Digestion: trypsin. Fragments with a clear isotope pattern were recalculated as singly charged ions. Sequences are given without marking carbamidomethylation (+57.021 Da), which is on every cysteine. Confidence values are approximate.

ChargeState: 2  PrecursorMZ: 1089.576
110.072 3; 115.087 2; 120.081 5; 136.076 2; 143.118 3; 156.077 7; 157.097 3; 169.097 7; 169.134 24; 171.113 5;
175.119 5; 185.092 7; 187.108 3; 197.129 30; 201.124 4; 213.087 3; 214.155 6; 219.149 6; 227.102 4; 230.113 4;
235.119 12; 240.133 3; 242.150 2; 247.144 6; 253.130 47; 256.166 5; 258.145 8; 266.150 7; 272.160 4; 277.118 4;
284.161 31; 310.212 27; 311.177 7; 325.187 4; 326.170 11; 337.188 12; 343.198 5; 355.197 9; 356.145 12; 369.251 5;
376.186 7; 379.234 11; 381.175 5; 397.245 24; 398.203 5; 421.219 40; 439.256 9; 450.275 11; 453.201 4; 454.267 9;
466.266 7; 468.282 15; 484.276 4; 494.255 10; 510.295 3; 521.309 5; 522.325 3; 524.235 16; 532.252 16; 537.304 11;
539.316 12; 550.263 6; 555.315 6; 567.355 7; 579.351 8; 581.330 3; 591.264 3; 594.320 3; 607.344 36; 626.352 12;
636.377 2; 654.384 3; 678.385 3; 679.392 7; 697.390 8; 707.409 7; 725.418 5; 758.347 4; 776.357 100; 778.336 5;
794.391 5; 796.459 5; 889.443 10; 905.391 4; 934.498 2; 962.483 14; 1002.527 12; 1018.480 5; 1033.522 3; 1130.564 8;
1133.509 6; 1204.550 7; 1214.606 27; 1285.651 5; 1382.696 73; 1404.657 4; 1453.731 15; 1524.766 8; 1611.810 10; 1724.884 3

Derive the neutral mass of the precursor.
It is 2177.137 Da, since (m/z − 1.00728) × 2 gives that value.

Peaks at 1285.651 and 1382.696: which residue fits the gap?
gap=97.045; residue=proline (P); residue mass=97.053

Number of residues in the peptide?
22 residues in total.

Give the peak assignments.
156.077 y1, 253.130 y2, 421.219 y4, 550.263 y5, 776.357 y7, 889.443 y8, 1002.527 y9, 1214.606 y11, 1285.651 y12, 1382.696 y13, 1453.731 y14, 1524.766 y15, 1611.810 y16, 1724.884 y17, 171.113 b2, 258.145 b3, 355.197 b4, 454.267 b5, 567.355 b6, 654.384 b7, 725.418 b8, 796.459 b9, 235.119 y2-18, 532.252 y5-18, 758.347 y7-18, 240.133 b3-18, 337.188 b4-18, 636.377 b7-18, 707.409 b8-18, 143.118 a2, 157.097 internal SP-28, 169.097 internal AP, 169.134 internal PV-28, 185.092 internal SP, 187.108 internal VS, 197.129 internal PV, 201.124 internal LS, 213.087 internal PD, 227.102 internal PE, 230.113 internal SAA, 266.150 internal PAP, 272.160 internal LSA, 284.161 internal VSP, 310.212 internal PVL, 326.170 internal PDL, 343.198 internal LSAA, 356.145 internal PEE, 381.175 internal PAPD, 397.245 internal SPVL, 439.256 internal PDLL, 453.201 internal PEEP, 468.282 internal PVLSA, 524.235 internal PEEPA, 539.316 internal PVLSAA, 607.344 internal PAPDLL, 110.072 immonium H

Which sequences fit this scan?
AVSPVLSAAPAPDLLPEEPAPH [confident, 99%]